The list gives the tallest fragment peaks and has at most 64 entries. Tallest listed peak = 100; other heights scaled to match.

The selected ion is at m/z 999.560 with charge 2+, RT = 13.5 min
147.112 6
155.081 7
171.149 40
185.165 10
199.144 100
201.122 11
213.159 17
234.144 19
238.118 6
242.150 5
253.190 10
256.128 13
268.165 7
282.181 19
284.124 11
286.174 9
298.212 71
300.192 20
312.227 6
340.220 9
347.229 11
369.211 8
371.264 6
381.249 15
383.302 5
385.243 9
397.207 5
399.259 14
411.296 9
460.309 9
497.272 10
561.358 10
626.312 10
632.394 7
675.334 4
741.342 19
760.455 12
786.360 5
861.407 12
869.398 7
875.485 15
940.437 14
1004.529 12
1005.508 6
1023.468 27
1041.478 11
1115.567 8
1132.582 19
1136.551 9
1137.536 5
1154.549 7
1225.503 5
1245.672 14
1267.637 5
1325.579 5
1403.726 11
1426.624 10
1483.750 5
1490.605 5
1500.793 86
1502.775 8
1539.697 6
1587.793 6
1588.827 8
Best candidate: VVVLSPGTLQEDQATLLSK (prob. 99%)
Mods: none
Molecular formula: C88H152N22O30
Backbone bonds with an ion: 16 of 18
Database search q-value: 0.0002
Precursor neutral mass: 1997.105 Da
Order taken from the database: G7-T8
Matched peaks: 147.112 is y1 | 234.144 is y2 | 347.229 is y3 | 460.309 is y4 | 561.358 is y5 | 632.394 is y6 | 760.455 is y7 | 875.485 is y8 | 1004.529 is y9 | 1132.582 is y10 | 1245.672 is y11 | 1403.726 is y13 | 1500.793 is y14 | 1587.793 is y15 | 199.144 is b2 | 298.212 is b3 | 411.296 is b4 | 1115.567 is y10-NH3 | 1483.750 is y14-NH3 | 171.149 is a2 | 383.302 is a4 | 155.081 is int(PG) | 185.165 is int(VL-CO) | 201.122 is int(LS) | 213.159 is int(VL) | 238.118 is int(PGT-H2O) | 242.150 is int(LQ) | 256.128 is int(PGT) | 268.165 is int(ATL-H2O) | 282.181 is int(VLS-H2O) | 286.174 is int(ATL) | 300.192 is int(VLS) | 312.227 is int(VVL) | 369.211 is int(PGTL) | 399.259 is int(VVLS) | 497.272 is int(PGTLQ) | 626.312 is int(PGTLQE)

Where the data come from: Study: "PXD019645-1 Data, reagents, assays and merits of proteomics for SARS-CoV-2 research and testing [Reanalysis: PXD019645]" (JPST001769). enzyme=trypsin. Acquisition instrument: Orbitrap Fusion Lumos.